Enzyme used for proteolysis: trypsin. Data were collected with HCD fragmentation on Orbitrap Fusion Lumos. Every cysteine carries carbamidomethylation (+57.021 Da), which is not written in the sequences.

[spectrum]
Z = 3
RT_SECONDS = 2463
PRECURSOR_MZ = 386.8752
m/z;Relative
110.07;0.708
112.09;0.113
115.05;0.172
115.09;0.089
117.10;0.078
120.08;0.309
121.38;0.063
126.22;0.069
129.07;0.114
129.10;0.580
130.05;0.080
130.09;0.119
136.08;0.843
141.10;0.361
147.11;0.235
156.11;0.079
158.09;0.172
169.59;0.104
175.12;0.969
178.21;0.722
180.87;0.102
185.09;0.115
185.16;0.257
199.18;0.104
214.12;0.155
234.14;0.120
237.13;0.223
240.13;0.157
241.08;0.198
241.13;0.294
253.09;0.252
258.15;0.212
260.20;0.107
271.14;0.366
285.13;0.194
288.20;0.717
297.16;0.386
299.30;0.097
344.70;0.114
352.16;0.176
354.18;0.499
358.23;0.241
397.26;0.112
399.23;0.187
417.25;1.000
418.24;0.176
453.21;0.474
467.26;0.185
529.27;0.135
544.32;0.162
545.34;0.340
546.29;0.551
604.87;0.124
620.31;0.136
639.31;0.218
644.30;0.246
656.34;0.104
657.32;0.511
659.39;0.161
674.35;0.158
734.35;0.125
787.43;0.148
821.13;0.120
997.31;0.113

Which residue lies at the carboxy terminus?
R, that is, arginine.

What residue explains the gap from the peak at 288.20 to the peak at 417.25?
Gap: 129.05 | Match: glutamate (E) | Residue mass: 129.04

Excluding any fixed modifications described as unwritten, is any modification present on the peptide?
Yes. On the peptide: a diglycine remnant of ubiquitin on K2.

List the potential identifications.
  EK[GG]LQEELR - 0.99

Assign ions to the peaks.
112.09 imm(R-NH3), 158.09 y1-NH3, 175.12 y1, 288.20 y2, 354.18 b2-H2O, 399.23 y3-H2O, 417.25 y3, 467.26 b3-H2O, 546.29 y4, 656.34 y5-H2O, 657.32 y5-NH3, 674.35 y5, 787.43 y6

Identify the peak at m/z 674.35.
That's y5 at m/z 674.35, in other words the last 5 residues (QEELR), charge 1+.